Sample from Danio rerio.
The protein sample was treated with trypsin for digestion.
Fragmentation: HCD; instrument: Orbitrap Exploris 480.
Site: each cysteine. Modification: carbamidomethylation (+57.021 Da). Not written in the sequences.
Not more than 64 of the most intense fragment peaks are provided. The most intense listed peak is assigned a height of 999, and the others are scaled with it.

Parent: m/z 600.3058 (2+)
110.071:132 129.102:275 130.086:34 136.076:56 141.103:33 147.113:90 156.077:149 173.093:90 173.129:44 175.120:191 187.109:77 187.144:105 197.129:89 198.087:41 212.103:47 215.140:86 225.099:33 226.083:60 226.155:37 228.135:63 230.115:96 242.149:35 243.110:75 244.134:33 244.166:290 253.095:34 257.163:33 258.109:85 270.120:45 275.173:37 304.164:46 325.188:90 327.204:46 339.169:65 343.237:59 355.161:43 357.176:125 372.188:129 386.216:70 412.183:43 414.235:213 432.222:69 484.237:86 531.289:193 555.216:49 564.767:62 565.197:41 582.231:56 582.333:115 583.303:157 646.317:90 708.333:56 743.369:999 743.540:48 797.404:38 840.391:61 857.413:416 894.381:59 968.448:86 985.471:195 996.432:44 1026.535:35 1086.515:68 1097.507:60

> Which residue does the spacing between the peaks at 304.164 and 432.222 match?
The difference is 128.058, which corresponds to glutamine (Q), residue mass 128.059.

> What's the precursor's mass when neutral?
1198.597 Da = 2 × (m/z − 1.00728).

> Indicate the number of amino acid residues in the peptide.
Number of residues: 10.

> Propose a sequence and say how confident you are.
{"LTQNPDVQER": 0.99}

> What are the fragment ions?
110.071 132 ?
129.102 275 ?
130.086 34 ?
136.076 56 ?
141.103 33 ?
147.113 90 ?
156.077 149 ?
173.093 90 ?
173.129 44 ?
175.120 191 y1
187.109 77 ?
187.144 105 a2
197.129 89 b2-18
198.087 41 ?
212.103 47 internal NP
215.140 86 b2
225.099 33 ?
226.083 60 ?
226.155 37 ?
228.135 63 internal VQ
230.115 96 internal TQ
242.149 35 ?
243.110 75 internal QN
244.134 33 ?
244.166 290 ?
253.095 34 ?
257.163 33 ?
258.109 85 internal QE
270.120 45 ?
275.173 37 ?
304.164 46 y2
325.188 90 b3-18
327.204 46 ?
339.169 65 internal VQE-18
343.237 59 ?
355.161 43 ?
357.176 125 internal VQE
372.188 129 y6^2+
386.216 70 ?
412.183 43 ?
414.235 213 ?
432.222 69 y3
484.237 86 y8-18^2+
531.289 193 y4
555.216 49 ?
564.767 62 ?
565.197 41 ?
582.231 56 ?
582.333 115 ?
583.303 157 ?
646.317 90 y5
708.333 56 ?
743.369 999 y6
743.540 48 ?
797.404 38 ?
840.391 61 y7-17
857.413 416 y7
894.381 59 ?
968.448 86 y8-17
985.471 195 y8
996.432 44 ?
1026.535 35 ?
1086.515 68 y9
1097.507 60 ?

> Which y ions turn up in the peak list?
y1, y2, y3, y4, y5, y6, y7, y8 and y9.

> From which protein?
Cytochrome P450 2B4 isoform X1 (cyp2aa11, A0AB32TDH5), residues 321 to 330 (shared; other genes: 3).